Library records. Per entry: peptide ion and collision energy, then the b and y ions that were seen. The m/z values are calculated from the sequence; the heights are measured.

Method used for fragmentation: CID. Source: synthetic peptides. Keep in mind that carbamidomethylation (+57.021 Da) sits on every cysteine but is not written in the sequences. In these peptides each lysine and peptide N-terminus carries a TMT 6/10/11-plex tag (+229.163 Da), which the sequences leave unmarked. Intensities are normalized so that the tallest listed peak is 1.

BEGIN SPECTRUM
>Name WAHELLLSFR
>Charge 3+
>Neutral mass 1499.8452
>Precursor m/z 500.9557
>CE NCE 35
n | m/z (Th) | I | annotation
----- | ----- | ----- | -----
1 | 175.119 | 0.02 | y1
2 | 312.676 | 0.36 | b3++
3 | 322.187 | 0.04 | y2
4 | 374.739 | 0.04 | y6++
5 | 377.198 | 1.00 | b4++
6 | 409.219 | 0.28 | y3
7 | 416.250 | 0.05 | b1
8 | 433.740 | 0.81 | b5++
9 | 487.287 | 0.18 | b2
10 | 490.282 | 0.38 | b6++
11 | 522.303 | 0.58 | y4
12 | 546.824 | 0.10 | b7++
13 | 590.340 | 0.02 | b8++
14 | 624.346 | 0.20 | b3
15 | 635.388 | 0.56 | y5
16 | 748.472 | 0.34 | y6
17 | 753.388 | 0.05 | b4
18 | 866.472 | 0.01 | b5
19 | 877.514 | 0.12 | y7
END SPECTRUM

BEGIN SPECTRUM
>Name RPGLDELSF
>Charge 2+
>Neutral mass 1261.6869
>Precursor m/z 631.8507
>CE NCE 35
n | m/z (Th) | I | annotation
----- | ----- | ----- | -----
1 | 253.118 | 0.07 | y2
2 | 327.218 | 0.01 | b4++
3 | 384.732 | 1.00 | b5++
4 | 386.271 | 0.12 | b1
5 | 449.253 | 0.44 | b6++
6 | 495.245 | 0.01 | y4
7 | 505.795 | 0.29 | b7++
8 | 540.346 | 0.25 | b3
9 | 549.311 | 0.40 | b8++
10 | 610.272 | 0.06 | y5
11 | 653.430 | 0.04 | b4
12 | 768.457 | 0.08 | b5
13 | 877.430 | 0.11 | y8
14 | 897.499 | 0.07 | b6
15 | 1010.583 | 0.10 | b7
16 | 1097.615 | 0.02 | b8
END SPECTRUM

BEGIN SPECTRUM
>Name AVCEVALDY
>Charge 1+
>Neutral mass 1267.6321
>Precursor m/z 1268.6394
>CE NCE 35
n | m/z (Th) | I | annotation
----- | ----- | ----- | -----
1 | 400.276 | 0.05 | b2
2 | 560.306 | 0.08 | b3
3 | 689.349 | 0.42 | b4
4 | 788.417 | 0.50 | b5
5 | 859.455 | 0.73 | b6
6 | 972.539 | 0.58 | b7
7 | 1087.566 | 1.00 | b8
END SPECTRUM